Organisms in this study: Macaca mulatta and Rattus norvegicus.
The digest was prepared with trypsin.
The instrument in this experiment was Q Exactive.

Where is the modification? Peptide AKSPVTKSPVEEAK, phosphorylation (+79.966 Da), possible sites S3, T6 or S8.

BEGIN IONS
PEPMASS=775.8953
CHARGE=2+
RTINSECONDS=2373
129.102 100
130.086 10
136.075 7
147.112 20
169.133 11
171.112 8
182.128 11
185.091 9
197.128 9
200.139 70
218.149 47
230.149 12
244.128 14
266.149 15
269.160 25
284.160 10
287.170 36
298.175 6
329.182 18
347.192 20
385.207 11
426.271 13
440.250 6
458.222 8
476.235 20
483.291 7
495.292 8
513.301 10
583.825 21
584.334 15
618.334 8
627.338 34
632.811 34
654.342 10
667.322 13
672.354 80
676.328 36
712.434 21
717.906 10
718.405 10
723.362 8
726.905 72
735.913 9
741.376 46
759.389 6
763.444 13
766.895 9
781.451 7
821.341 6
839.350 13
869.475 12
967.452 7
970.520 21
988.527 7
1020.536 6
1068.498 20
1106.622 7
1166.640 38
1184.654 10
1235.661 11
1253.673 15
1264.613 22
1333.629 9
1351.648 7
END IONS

S8 is the modified position, so the peptide reads AKSPVTKS(ph)PVEEAK. When tested against b6+ at 584.334, b7+ at 712.434 and y7+ at 839.350, the placement at S8 holds and the placement at T6 does not. b3+ at 287.170, y11++ at 632.811 and y11+ at 1264.613: consistent with S8, not with S3.

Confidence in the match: confident, 99%
Peaks accounted for: y1-H2O+ (129.102), y6+ (672.354), p-H3PO4++ (726.905), b2+ (200.139), y2+ (218.149), y7-H3PO4+ (741.376), y11-H3PO4+ (1166.640), y12++ (676.328), b3+ (287.170), y11++ (632.811), y12-H3PO4++ (627.338), b3-H2O+ (269.160), y11+ (1264.613), y11-H3PO4++ (583.825), y9-H3PO4+ (970.520), b7+ (712.434), y9+ (1068.498), y4+ (476.235), y1+ (147.112), y3+ (347.192), y3-H2O+ (329.182), b6+ (584.334), y12-H3PO4+ (1253.673), internal SPV-H2O (266.149), internal PVTK (426.271), b12++ (667.322), y7+ (839.350), internal TK (230.149), y8-H3PO4+ (869.475), b12-H3PO4+ (1235.661), b2-H2O+ (182.128), internal PV-CO (169.133), internal SPVT (385.207), y1-NH3+ (130.086), y6-H2O+ (654.342), internal SPV (284.160), b12+ (1333.629), p-H2O++ (766.895), internal SP (185.091), internal PV (197.128), b12-H3PO4++ (618.334), y4-H2O+ (458.222), y12+ (1351.648), b8-H3PO4+ (781.451), y8+ (967.452), b5+ (483.291), b11-H3PO4+ (1106.622), internal PVT (298.175), y7-H2O+ (821.341)